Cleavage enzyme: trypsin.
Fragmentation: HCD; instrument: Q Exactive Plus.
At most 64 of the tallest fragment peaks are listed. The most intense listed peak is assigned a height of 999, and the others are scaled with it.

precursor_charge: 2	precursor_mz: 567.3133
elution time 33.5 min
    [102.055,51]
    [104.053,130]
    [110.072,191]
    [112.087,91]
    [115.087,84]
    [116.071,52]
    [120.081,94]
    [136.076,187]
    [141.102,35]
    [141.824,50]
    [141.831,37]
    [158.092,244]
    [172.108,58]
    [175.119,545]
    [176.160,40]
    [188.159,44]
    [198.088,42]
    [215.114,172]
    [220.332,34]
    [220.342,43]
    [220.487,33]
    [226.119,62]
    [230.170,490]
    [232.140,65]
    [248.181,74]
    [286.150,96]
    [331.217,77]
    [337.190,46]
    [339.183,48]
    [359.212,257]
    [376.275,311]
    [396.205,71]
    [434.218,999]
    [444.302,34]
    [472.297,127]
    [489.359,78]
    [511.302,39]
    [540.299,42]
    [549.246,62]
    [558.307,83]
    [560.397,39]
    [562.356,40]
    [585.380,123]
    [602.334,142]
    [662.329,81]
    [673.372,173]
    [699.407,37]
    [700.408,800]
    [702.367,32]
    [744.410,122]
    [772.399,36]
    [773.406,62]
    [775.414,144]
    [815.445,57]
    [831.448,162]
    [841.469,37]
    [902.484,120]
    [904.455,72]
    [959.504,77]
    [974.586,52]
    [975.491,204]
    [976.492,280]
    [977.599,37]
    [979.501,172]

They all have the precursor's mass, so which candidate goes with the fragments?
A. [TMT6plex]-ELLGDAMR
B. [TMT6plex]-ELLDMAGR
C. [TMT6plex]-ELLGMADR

Option: B; peptide: [TMT6plex]-ELLDMAGR.

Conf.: 99%
Peak labels:
- y1 +R, 175.119
- y2 +G, 232.140
- y4 +MA, 434.218
- y5 +D, 549.246
- y6 +L, 662.329
- y7 +L, 775.414
- b1 +[TMT6plex]-E, 359.212
- b2 +L, 472.297
- b3 +L, 585.380
- b4 +D, 700.408
- b5 +M, 831.448
- b6 +A, 902.484
- b7 +G, 959.504
- y1-NH3, 158.092
- y2-NH3, 215.114
- y3-NH3, 286.150
- a1, 331.217
- a2, 444.302
- parent-H2O++, 558.307
- E immonium, 102.055
- M immonium, 104.053
- R-NH3 immonium, 112.087
- whole tag, 230.170